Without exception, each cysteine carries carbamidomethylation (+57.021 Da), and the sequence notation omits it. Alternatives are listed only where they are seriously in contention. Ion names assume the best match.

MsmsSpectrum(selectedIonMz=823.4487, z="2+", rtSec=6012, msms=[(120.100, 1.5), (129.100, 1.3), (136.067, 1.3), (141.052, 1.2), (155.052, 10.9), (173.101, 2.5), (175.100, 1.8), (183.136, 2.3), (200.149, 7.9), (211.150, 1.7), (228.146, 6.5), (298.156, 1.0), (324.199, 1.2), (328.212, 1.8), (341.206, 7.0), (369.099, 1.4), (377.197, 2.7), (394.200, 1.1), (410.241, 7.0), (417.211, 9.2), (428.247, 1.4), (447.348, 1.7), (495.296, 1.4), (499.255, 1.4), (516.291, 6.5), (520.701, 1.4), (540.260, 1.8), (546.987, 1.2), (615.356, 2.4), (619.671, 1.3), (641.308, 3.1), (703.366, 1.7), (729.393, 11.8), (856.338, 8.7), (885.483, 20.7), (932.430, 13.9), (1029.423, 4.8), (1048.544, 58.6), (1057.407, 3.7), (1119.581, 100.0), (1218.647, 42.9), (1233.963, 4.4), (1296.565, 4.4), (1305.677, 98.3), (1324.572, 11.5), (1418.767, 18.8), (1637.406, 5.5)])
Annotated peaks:
- b4-H2O+, 410.24
- b4+, 428.25
- y5-NH3+, 499.26
- y6+, 615.36
- y7+, 729.39
- y8+, 885.48
- y9+, 1048.54
- y10+, 1119.58
- y11+, 1218.65
- y12+, 1305.68
- y13+, 1418.77
Best match: NLLSVAYK[Formyl]NVVGGQR
Confidence in the match: 90%
Modifications: formylation on K8
Molecular formula: C72H120N22O22
Calculated mass: 1644.8948 Da
Precursor mass error: -7.2 ppm
Explained intensity: 72%
Cleavages seen: 8 of 14
Protein's organism: Homo sapiens
Residues whose order the peaks leave open: N1-L2, V10-R15

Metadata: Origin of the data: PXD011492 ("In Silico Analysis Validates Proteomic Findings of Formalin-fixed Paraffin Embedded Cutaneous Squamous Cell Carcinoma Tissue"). The sample was taken from Homo sapiens. Protease used: trypsin. Measured on LTQ Orbitrap.